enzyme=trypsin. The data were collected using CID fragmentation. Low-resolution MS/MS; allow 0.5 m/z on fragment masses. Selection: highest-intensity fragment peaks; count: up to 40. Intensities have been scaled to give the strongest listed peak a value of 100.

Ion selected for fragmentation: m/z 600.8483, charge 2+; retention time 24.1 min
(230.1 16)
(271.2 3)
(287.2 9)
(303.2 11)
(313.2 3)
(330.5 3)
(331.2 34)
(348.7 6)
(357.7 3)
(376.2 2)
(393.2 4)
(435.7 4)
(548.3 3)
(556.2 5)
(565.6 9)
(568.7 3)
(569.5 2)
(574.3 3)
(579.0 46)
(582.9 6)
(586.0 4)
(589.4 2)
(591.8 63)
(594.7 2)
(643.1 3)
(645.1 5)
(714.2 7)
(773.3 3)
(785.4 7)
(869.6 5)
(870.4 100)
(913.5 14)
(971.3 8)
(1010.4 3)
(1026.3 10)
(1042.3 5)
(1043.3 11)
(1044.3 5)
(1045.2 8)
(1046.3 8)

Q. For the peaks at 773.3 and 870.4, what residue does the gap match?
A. The distance between the peaks is 97.1, which fits the residue mass of proline (P), 97.1.

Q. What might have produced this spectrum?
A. (tmt)-TPQSAAQLR
Conf.: 99%
Competing matches: none in contention

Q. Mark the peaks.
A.
870.4: y8
591.8: precursor-18^2
331.2: b1
913.5: b7
303.2: a1
1026.3: b8
785.4: b6
714.2: b5
645.1: y6
556.2: b3
435.7: y8^2
643.1: b4
773.3: y7
271.2: y2-17

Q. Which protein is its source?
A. Vacuolar fusion protein MON1 homolog B (Mon1b, Q8BMQ8), residues 185 to 193.

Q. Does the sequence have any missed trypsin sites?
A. No, none.

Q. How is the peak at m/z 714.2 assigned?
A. m/z 714.2 is labelled b5, which refers to the first 5 residues (TPQSA), charge 1+.

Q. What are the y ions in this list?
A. y6, y7 and y8.